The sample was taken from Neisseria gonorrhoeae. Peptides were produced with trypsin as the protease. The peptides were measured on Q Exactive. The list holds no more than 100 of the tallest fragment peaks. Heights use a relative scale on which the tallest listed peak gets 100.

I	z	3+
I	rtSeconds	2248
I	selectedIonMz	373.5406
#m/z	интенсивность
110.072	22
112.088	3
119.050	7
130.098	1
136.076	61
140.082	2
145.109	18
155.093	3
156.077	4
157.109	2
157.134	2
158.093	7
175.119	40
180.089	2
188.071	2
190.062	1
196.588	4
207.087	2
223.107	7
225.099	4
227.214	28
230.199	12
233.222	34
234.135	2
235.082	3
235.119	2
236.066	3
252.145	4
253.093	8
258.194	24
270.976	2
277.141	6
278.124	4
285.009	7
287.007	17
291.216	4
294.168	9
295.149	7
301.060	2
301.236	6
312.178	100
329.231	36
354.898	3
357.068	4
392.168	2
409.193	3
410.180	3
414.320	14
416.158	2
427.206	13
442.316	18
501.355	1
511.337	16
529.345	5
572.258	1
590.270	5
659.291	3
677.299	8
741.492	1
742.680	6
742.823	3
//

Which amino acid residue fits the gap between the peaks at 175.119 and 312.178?
Gap of 137.059 observed, consistent with residue mass 137.059 for histidine (H).

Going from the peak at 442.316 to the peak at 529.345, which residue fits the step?
Measured gap 87.029 versus residue mass 87.032: a match to serine (S).

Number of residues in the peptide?
The peptide is 8 residues long.

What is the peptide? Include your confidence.
(itraq4)-LALSYDHR
ID confidence: 99%
Other candidates: none found

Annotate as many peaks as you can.
| m/z | ion |
|---|---|
| 110.07 | H immonium |
| 112.09 | R-NH3 immonium |
| 136.08 | Y immonium |
| 145.11 | intact tag |
| 157.11 | y1-H2O |
| 158.09 | y1-NH3 |
| 175.12 | y1 |
| 225.10 | DH-CO internal |
| 230.20 | a1 |
| 253.09 | DH internal |
| 258.19 | b1 |
| 294.17 | y2-H2O |
| 295.15 | y2-NH3 |
| 301.24 | a2 |
| 312.18 | y2 |
| 329.23 | b2 |
| 409.19 | y3-H2O |
| 410.18 | y3-NH3 |
| 414.32 | a3 |
| 416.16 | YDH internal |
| 427.21 | y3 |
| 442.32 | b3 |
| 501.36 | a4 |
| 511.34 | b4-H2O |
| 529.35 | b4 |
| 572.26 | y4-H2O |
| 590.27 | y4 |
| 659.29 | y5-H2O |
| 677.30 | y5 |